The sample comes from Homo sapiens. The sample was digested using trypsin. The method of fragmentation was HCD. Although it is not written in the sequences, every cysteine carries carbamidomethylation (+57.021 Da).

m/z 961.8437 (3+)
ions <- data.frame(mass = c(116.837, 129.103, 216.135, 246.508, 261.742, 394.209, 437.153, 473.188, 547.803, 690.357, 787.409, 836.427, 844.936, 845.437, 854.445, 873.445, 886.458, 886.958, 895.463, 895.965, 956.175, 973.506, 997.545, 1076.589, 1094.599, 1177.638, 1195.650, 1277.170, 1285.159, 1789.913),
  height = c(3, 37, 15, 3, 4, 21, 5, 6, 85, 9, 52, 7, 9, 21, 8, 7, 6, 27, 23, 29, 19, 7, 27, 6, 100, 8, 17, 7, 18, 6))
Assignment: VSKPSQLQAHTPASQQTPPLPPYASPR, probability 90%
Formula: C128H203N37O39
Calculated monoisotopic mass: 2882.5039 Da
Explained intensity: 85%
Bonds covered: 8 of 26
Precursor neutral mass: 2882.509 Da
Order not shown by the fragments: V1-K3, P4-H10, P12-Q16, P19-L20, P22-R27
Matched peaks: 216.135 -> internal-SK, 394.209 -> y7(2+), 547.803 -> y10(2+), 690.357 -> y6, 787.409 -> y7, 836.427 -> b16-NH3(2+), 844.936 -> b16(2+), 845.437 -> y16-NH3(2+), 886.458 -> b17-H2O(2+), 886.958 -> b17-NH3(2+), 895.463 -> b17(2+), 895.965 -> y17-NH3(2+), 956.175 -> precursor-NH3(3+), 997.545 -> y9, 1076.589 -> b10, 1094.599 -> y10, 1177.638 -> b11, 1195.650 -> y11, 1285.159 -> y24(2+), 1789.913 -> b17